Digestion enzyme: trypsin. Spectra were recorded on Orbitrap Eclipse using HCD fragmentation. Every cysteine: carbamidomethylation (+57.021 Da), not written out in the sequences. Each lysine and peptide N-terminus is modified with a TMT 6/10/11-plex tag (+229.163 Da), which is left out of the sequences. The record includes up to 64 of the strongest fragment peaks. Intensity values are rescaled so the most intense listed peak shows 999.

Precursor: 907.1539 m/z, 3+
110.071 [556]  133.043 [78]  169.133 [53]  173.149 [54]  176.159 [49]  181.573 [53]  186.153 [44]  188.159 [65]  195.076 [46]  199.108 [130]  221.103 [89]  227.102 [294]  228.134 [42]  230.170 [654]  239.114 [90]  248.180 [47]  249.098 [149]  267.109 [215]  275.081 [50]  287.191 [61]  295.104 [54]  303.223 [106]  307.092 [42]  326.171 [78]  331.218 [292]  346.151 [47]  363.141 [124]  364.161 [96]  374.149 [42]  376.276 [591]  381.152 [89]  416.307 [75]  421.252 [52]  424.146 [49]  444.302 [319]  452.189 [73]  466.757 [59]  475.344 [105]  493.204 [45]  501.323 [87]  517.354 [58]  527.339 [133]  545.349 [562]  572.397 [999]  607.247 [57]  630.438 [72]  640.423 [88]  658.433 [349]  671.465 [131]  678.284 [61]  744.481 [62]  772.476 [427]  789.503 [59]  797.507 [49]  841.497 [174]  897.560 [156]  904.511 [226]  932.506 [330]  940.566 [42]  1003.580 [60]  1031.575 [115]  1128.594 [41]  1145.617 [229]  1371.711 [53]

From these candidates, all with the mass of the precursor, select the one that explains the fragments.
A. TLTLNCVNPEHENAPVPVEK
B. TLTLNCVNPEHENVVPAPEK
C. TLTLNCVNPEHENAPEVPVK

Option C.

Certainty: 99%
Annotated peaks: y1 = 376.28, y2 = 475.34, y3 = 572.40, y4 = 671.47, y6 = 897.56, b1 = 331.22, b2 = 444.30, b3 = 545.35, b4 = 658.43, b5 = 772.48, b6 = 932.51, b7 = 1031.58, b8 = 1145.62, b10 = 1371.71, b3-18 = 527.34, b4-18 = 640.42, b8-17 = 1128.59, a1 = 303.22, a2 = 416.31, a3 = 517.35, a4 = 630.44, a5 = 744.48, a6 = 904.51, a7 = 1003.58, int PE-28 = 199.11, int PE = 227.10, int LN = 228.13, int EH-28 = 239.11, int EH-18 = 249.10, int EH = 267.11, int NC = 275.08, int PEV = 326.17, int PEH-18 = 346.15, int HEN-18 = 363.14, int PEH = 364.16, int NCV = 374.15, int HEN = 381.15, int HENA = 452.19, int PEHE = 493.20, int PEHEN = 607.25, int PEHENA = 678.28, immonium H = 110.07, immonium C(cam) = 133.04, intact tag = 230.17